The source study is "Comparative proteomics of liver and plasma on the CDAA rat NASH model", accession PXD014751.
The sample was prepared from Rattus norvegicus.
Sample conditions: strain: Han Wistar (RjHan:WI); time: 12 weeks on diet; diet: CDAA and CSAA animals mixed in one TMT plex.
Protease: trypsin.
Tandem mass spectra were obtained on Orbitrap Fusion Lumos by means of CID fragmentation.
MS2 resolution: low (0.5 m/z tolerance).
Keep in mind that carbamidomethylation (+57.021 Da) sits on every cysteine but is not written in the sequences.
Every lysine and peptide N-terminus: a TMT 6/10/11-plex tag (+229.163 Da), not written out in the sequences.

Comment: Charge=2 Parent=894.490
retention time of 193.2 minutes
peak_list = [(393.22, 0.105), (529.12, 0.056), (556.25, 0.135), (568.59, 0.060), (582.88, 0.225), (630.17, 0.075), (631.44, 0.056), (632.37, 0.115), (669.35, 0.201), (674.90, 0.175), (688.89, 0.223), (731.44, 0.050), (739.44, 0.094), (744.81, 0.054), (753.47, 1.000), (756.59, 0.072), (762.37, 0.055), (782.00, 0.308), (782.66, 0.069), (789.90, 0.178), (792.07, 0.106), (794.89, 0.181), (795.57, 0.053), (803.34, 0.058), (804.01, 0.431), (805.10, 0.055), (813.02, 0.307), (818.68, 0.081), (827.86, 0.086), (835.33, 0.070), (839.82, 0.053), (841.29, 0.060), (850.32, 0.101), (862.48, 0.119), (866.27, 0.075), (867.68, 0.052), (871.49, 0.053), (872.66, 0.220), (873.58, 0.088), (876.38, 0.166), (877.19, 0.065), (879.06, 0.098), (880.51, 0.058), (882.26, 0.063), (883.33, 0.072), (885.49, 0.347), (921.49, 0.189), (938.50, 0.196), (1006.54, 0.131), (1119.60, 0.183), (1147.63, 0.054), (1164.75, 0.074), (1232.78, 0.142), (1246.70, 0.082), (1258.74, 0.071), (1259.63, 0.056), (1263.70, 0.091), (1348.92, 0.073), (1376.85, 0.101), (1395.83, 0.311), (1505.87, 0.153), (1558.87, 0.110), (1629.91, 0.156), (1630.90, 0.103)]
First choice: YYILRPEVIETY [0.99]
Modified residues: only the fixed ones
Intensity explained: 54%
Cleavages seen: 11 of 11
Order not shown by the fragments: none
Peaks accounted for: 393.22 is b1, 556.25 is b2, 582.88 is b7++, 632.37 is b8++, 669.35 is b3, 688.89 is b9++, 753.47 is y6, 782.66 is b4, 804.01 is b11++, 850.32 is y7, 885.49 is prec-H2O++, 921.49 is b5-NH3, 938.50 is b5, 1006.54 is y8, 1119.60 is y9, 1147.63 is b7-NH3, 1164.75 is b7, 1232.78 is y10, 1246.70 is b8-NH3, 1263.70 is b8, 1348.92 is a9, 1376.85 is b9, 1395.83 is y11, 1505.87 is b10